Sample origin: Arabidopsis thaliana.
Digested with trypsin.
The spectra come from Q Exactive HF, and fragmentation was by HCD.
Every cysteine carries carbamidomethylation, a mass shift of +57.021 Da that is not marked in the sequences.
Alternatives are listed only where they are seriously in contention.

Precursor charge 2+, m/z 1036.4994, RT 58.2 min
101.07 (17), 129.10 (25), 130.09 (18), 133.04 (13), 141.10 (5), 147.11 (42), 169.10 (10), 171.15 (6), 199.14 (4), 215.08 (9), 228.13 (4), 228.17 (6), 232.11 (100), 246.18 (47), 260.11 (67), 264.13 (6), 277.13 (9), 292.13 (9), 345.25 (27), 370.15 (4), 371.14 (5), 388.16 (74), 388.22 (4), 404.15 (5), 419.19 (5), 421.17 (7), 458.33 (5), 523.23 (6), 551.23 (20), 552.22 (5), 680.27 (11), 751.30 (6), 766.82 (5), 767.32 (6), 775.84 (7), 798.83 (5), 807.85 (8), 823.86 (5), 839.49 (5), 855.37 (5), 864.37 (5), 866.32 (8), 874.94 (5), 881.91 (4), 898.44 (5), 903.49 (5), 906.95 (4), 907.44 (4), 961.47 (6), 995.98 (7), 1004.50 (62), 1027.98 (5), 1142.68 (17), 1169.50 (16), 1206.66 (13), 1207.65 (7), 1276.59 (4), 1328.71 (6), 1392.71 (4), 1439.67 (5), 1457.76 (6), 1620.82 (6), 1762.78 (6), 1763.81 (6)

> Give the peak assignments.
[(147.11, "y1"), (246.18, "y2"), (345.25, "y3"), (458.33, "y4"), (903.49, "y8"), (1206.66, "y10"), (906.95, "y15²⁺"), (260.11, "b2"), (388.16, "b3"), (551.23, "b4"), (680.27, "b5"), (751.30, "b6"), (1169.50, "b9"), (864.37, "b14²⁺"), (129.10, "y1-H2O"), (130.09, "y1-NH3"), (228.17, "y2-H2O"), (839.49, "y8-CH4SO"), (898.44, "y15-NH3²⁺"), (370.15, "b3-H2O"), (371.14, "b3-NH3"), (798.83, "b13-H2O²⁺"), (855.37, "b14-H2O²⁺"), (133.04, "a1"), (232.11, "a2"), (523.23, "a4"), (1004.50, "prec-CH4SO²⁺"), (1027.98, "prec-NH3²⁺"), (171.15, "int VV-CO"), (199.14, "int VV"), (228.13, "int VQ"), (264.13, "int QY-CO"), (292.13, "int QY"), (421.17, "int QYE"), (101.07, "imm(Q)")]

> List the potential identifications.
CVQYEADFRPNM[Oxidation]SIVVK
Reliability: 0.95